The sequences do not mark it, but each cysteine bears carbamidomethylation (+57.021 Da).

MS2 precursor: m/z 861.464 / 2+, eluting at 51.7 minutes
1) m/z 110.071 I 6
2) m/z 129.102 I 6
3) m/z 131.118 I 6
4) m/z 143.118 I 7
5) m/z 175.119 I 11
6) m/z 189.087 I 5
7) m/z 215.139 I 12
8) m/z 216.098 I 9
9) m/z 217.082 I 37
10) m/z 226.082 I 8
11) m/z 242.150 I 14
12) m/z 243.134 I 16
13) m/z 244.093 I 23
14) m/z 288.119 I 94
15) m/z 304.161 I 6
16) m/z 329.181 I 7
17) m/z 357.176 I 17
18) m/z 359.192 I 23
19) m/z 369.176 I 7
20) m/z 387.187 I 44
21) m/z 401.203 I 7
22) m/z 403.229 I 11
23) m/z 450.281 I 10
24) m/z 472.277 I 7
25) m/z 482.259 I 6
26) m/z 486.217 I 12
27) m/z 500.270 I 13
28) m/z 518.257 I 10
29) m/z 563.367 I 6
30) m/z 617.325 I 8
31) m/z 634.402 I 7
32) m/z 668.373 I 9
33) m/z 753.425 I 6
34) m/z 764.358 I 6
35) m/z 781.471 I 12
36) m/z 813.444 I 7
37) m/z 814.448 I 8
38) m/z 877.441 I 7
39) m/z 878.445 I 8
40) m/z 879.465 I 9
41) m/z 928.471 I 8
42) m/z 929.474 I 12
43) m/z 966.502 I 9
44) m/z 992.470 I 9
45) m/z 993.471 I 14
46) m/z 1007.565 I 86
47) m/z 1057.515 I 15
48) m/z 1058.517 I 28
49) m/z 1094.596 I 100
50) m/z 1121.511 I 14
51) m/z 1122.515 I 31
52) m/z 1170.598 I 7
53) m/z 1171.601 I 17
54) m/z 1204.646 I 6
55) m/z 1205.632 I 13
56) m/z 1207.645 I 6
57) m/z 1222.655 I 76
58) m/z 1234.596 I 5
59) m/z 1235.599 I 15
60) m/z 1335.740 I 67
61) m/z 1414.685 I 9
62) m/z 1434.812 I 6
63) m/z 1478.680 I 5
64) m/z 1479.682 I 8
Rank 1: SEAVLQSPEFAIFRK (prob. 99%)
Calculated monoisotopic mass: 1720.9148 Da; Intensity explained: 61%; Cleavages seen: 10 of 14; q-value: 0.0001; Species: Homo sapiens; Measured neutral mass: 1720.913 Da; Order not fixed by the main ion series: S1-E2, P8-E9, F13-K15
Peak annotations: 129.102 is y1-H2O, 189.087 is a2, 216.098 is int. QS, 217.082 is b2, 288.119 is b3, 329.181 is int. LQS, 359.192 is a4, 369.176 is b4-H2O, 387.187 is b4, 450.281 is y3, 472.277 is a5, 482.259 is b5-H2O, 500.270 is b5, 563.367 is y4, 634.402 is y5, 668.373 is y11++, 753.425 is y13++, 781.471 is y6, 1007.565 is y8, 1094.596 is y9, 1204.646 is y10-H2O, 1205.632 is y10-NH3, 1222.655 is y10, 1335.740 is y11, 1434.812 is y12
Probably co-isolated: LQNEIEDLM(+15.99)VDVER (2+), giving 175.119 is y1, 242.150 is b2, 304.161 is y2, 403.229 is y3, 518.257 is y4, 617.325 is y5, 764.358 is y6, 877.441 is y7, 992.470 is y8, 1121.511 is y9, 1234.596 is y10

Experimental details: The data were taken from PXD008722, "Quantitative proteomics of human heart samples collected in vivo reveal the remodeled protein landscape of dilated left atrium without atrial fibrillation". Sample from Homo sapiens. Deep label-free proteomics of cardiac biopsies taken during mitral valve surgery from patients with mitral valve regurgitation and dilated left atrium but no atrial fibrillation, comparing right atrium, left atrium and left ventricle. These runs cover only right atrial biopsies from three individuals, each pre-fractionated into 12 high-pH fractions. Conditions of this sample: material: right atrium biopsy; clinical group: mitral valve regurgitation; fraction: 4. Protein digestion was performed with trypsin. Instrument: Q Exactive, HCD.